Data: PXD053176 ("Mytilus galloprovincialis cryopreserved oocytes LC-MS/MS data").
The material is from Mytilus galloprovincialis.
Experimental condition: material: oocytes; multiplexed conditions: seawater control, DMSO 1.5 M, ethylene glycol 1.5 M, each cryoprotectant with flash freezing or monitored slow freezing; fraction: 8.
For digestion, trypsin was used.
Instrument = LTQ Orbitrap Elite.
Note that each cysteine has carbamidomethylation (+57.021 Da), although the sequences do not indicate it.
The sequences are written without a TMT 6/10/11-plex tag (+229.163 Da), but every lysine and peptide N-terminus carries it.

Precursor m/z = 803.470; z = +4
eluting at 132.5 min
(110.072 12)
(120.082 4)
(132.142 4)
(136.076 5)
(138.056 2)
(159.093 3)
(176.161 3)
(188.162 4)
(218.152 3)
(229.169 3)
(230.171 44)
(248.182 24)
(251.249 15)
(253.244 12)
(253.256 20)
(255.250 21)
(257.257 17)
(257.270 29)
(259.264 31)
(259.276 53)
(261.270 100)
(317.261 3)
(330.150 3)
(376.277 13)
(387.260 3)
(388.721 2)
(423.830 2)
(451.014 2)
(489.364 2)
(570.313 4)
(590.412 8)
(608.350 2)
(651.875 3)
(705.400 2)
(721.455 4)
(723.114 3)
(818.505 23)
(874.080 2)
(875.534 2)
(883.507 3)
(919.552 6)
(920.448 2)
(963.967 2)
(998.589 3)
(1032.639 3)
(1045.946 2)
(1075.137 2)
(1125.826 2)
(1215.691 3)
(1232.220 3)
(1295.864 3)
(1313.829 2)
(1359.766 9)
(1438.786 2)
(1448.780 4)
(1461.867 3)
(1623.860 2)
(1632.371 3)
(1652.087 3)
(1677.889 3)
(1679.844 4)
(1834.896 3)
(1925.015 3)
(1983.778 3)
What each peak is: 376.277: y1; 489.364: y2; 590.412: y3; 998.589: y14++; 387.260: b2++; 1215.691: b6; 608.350: b6++; 651.875: b7++; 1359.766: b8; 120.082: immonium F; 159.093: immonium W; 230.171: intact tag
Top candidate: WKQAQDSGVFKAEITPM[Oxidation]TLK
Assignment confidence: moderate, 80%
Alternative assignments: W[Oxidation]KQAQDSGVFKAEITPMTLK - very weak, 5%; anything else - very weak, 15%